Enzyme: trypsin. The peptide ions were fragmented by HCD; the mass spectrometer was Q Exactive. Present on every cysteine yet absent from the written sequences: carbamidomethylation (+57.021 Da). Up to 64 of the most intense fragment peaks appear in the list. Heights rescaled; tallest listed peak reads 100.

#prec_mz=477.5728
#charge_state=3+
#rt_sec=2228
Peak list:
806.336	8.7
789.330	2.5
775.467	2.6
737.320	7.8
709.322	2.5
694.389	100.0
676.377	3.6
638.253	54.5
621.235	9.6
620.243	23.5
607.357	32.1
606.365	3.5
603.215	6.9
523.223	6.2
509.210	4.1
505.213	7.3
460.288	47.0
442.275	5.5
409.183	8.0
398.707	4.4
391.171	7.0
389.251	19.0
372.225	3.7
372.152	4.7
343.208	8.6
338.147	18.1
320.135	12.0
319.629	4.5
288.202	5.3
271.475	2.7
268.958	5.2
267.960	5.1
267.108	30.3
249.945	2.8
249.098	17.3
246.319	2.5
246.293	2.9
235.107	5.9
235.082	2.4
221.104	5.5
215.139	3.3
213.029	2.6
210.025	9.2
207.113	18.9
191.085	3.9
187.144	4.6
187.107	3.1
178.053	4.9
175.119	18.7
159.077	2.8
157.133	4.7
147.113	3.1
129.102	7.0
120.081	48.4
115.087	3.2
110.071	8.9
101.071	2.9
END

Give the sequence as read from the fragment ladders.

The precursor appears at m/z 477.5728 with charge 3+; its neutral mass is 1429.697 Da.

y ions, from the C-terminus, starting at water plus a proton (19.018):
y1 175.119: +156.101 = R
y2 288.202: +113.083 = L/I
y3 389.251: +101.049 = T
y4 460.288: +71.037 = A
y5 607.357: +147.069 = F
y6 694.389: +87.032 = S
End of the y ladder to MH+: 736.31 = unidentified residues

With a proton (1.007) as the starting point, the b ladder from the N-terminus reads:
b2 267.108: +266.101 = perhaps E + H (order unknown)
b3 338.147: +71.039 = A
b4 409.183: +71.036 = A
b5 523.223: +114.040 = N
b6 638.253: +115.030 = D
b7 737.320: +99.067 = V

These singly charged ions give only part of the sequence: (266.101 Da)AANDVSFATLR. I and L are not distinguished.

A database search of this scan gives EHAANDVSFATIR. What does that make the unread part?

266.101 = EH (calculated 266.102)
Its calculated mass is 1429.695 Da, and the precursor gives 1429.697.

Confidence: confident, 99%
Peak annotations:
- immonium H, 110.071
- immonium F, 120.081
- y1, 175.119
- internal-VS, 187.107
- internal-TI-28, 187.144
- internal-SF-28, 207.113
- internal-TI, 215.139
- internal-SF, 235.107
- b2-18, 249.098
- b2, 267.108
- y2, 288.202
- b6^2, 319.629
- b3-18, 320.135
- b3, 338.147
- internal-AAND, 372.152
- y3-17, 372.225
- y3, 389.251
- b4-18, 391.171
- b4, 409.183
- y4-18, 442.275
- y4, 460.288
- b5-18, 505.213
- b5, 523.223
- y5, 607.357
- b6-18, 620.243
- b6, 638.253
- y6-18, 676.377
- y6, 694.389
- a7, 709.322
- b7, 737.320
- b8-18, 806.336